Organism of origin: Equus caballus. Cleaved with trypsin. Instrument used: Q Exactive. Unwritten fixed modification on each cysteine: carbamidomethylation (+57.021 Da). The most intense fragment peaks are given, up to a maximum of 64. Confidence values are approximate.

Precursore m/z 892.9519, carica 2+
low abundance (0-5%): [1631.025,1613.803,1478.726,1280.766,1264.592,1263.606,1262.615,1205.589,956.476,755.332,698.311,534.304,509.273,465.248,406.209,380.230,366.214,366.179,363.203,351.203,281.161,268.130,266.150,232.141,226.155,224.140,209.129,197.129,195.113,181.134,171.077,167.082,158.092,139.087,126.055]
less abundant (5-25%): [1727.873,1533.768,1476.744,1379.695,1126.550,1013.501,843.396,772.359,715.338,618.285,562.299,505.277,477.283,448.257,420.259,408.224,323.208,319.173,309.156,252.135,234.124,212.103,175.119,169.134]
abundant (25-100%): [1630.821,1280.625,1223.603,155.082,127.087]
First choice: GPPGPVGPP[Oxidation]GLAGPP[Oxidation]GESGR, favoured, 75%
Measured neutral mass: 1783.889 Da
Ions assigned:
| m/z | ion |
|---|---|
| 127.087 | a2 |
| 155.082 | b2 |
| 158.092 | y1-NH3 |
| 169.134 | internal PV-CO |
| 171.077 | internal P[Oxidation]G |
| 175.119 | y1 |
| 195.113 | internal PP |
| 197.129 | internal PV |
| 224.140 | a3 |
| 232.141 | y2 |
| 234.124 | b3-H2O |
| 252.135 | b3 |
| 268.130 | internal GPP[Oxidation] |
| 281.161 | a4 |
| 309.156 | b4 |
| 319.173 | y3 |
| 351.203 | internal PGPV |
| 406.209 | b5 |
| 408.224 | internal PGPVG |
| 448.257 | internal PPGPV |
| 477.283 | a6 |
| 505.277 | b6 |
| 509.273 | internal PP[Oxidation]GLAG |
| 534.304 | a7 |
| 562.299 | b7 |
| 618.285 | y6 |
| 698.311 | y7-NH3 |
| 715.338 | y7 |
| 755.332 | y8-NH3 |
| 772.359 | y8 |
| 843.396 | y9 |
| 956.476 | y10 |
| 1013.501 | y11 |
| 1126.550 | y12 |
| 1205.589 | y13-H2O |
| 1223.603 | y13 |
| 1262.615 | y14-H2O |
| 1263.606 | y14-NH3 |
| 1280.625 | y14 |
| 1379.695 | y15 |
| 1476.744 | y16 |
| 1533.768 | y17 |
| 1613.803 | y18-NH3 |
| 1630.821 | y18 |
| 1727.873 | y19 |